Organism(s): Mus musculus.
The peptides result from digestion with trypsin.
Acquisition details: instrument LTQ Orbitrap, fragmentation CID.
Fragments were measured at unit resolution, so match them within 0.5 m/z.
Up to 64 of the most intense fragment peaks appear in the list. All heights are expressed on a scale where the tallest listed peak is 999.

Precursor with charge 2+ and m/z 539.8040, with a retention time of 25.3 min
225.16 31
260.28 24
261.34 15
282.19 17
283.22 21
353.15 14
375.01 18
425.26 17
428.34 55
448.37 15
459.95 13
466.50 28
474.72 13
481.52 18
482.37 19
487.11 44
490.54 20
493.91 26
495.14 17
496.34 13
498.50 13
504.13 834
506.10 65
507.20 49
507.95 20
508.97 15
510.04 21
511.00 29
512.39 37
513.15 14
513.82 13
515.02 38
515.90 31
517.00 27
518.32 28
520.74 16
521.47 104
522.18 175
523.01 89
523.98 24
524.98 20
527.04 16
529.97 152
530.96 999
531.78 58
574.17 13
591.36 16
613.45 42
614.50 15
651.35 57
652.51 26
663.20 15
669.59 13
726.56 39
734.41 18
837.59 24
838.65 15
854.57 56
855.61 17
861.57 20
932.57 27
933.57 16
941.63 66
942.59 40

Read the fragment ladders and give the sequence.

The precursor is at m/z 539.8040, its charge is 2+, and its neutral mass is 1077.593 Da.

y ions: C-terminus first, starting mass water plus a proton (19.018):
y? 428.34: +409.32 = a stretch that the mass alone does not identify
y? 613.45: +185.11 = tentatively A + N, or G + K/Q, order unknown
y? 726.56: +113.11 = L/I
y? 854.57: +128.01 = K/Q
y? 941.63: +87.06 = S
Step from the final y ion to the whole peptide (MH+): 136.97 = H

b ladder from the N-terminus, baseline proton = 1.007:
b2 225.16: +224.15 = tentatively H + S, order unknown
b? 651.35: +426.19 = a stretch that the mass alone does not identify
b? 861.57: +210.22 = tentatively L/I + P, order unknown
b? 932.57: +71.00 = A
What remains between the final b ion and the whole peptide (MH+, less water)? 128.02 = K/Q

Reading, N- to C-terminus: HS(K/Q)L[185.11][210.22]A(K/Q) (unresolved stretches are given as masses). L = Leu or Ile.

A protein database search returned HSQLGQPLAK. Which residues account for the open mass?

- GQ: calculated 185.080, observed 185.11
- PL: calculated 210.137, observed 210.22
The whole peptide comes to 1077.593 Da, against 1077.593 measured.

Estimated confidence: almost certain, 99%
Annotation: {"225.16": "b2", "428.34": "y4", "530.96": "p-H2O^2+", "613.45": "y6", "614.50": "y6 M+1", "651.35": "b6", "652.51": "b6 M+1", "726.56": "y7", "837.59": "y8-NH3", "838.65": "y8-NH3 M+1", "854.57": "y8", "855.61": "y8 M+1", "861.57": "b8", "932.57": "b9", "933.57": "b9 M+1", "941.63": "y9", "942.59": "y9 M+1"}